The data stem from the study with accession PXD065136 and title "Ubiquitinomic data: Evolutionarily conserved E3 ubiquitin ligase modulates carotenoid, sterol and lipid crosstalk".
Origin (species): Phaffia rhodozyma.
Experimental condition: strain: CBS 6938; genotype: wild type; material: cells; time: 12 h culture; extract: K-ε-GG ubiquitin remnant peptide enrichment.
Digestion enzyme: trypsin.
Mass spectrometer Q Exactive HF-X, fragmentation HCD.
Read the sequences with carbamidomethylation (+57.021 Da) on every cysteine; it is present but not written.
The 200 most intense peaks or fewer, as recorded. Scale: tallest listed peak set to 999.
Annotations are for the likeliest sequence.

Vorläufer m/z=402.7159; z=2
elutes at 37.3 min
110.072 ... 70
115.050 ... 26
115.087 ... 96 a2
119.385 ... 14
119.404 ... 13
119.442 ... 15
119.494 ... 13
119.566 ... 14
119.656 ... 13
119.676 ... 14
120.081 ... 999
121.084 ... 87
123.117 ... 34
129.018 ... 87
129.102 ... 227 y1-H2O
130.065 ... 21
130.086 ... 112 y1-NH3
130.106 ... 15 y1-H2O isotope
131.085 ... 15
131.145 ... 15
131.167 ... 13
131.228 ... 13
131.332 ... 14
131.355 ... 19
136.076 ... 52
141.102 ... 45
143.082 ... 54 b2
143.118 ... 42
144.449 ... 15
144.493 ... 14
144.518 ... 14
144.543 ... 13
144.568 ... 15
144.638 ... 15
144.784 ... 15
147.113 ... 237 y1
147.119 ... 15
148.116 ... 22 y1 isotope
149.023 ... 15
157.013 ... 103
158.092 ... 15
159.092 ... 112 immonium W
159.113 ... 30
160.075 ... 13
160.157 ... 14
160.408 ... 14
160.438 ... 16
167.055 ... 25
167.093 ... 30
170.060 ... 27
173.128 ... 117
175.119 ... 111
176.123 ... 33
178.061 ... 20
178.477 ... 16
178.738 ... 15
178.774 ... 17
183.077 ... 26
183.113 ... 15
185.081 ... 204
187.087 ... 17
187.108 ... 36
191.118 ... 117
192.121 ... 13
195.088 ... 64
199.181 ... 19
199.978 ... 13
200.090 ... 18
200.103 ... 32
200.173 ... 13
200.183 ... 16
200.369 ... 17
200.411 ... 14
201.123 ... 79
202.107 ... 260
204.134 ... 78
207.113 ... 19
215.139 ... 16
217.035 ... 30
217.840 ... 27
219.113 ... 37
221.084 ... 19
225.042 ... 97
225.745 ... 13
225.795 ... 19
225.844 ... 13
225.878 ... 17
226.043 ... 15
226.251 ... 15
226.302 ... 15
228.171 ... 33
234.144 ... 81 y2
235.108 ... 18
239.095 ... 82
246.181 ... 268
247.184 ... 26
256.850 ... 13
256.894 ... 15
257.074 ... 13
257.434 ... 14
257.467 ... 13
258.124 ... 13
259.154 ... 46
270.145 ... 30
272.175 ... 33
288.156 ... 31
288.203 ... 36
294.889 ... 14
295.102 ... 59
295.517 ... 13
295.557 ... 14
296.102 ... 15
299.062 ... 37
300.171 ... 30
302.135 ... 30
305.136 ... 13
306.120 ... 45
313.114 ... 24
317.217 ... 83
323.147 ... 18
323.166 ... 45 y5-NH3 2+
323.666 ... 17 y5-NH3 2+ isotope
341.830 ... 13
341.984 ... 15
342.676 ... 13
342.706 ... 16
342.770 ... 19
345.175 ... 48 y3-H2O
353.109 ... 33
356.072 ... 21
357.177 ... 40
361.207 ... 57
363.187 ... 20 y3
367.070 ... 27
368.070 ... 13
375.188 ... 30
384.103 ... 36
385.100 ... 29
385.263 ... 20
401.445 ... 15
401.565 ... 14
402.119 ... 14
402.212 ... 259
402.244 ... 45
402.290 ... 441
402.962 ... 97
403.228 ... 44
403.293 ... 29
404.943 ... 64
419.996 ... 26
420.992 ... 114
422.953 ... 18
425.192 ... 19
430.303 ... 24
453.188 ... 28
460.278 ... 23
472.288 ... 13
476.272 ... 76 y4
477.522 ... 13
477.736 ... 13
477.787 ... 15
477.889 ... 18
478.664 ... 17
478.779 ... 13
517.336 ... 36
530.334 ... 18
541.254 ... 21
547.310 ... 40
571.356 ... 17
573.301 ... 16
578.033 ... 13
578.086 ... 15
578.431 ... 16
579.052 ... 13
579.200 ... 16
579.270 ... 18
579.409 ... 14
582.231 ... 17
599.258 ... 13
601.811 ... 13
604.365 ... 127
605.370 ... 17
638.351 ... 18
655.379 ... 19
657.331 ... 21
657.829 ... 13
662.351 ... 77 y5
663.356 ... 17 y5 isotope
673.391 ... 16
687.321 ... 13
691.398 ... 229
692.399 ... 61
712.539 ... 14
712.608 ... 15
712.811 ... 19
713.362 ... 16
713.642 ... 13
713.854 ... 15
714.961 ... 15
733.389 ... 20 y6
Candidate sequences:
#1 AAWLESK: very strong
Molecular formula: C37H57N9O11
Monoisotopic mass: 803.4178 Da
Intensity explained: 14%
Taxon: Phaffia rhodozyma
Observed mass: 803.417 Da
Order taken from the database: none
Probable co-eluting peptide: ISSSLLGK (2+, m/z 402.74): b2 201.123, y2 204.134, b3 288.156, y3 317.217, b4 375.188, y4 430.303, y5 517.336, y6 604.365, y7 691.398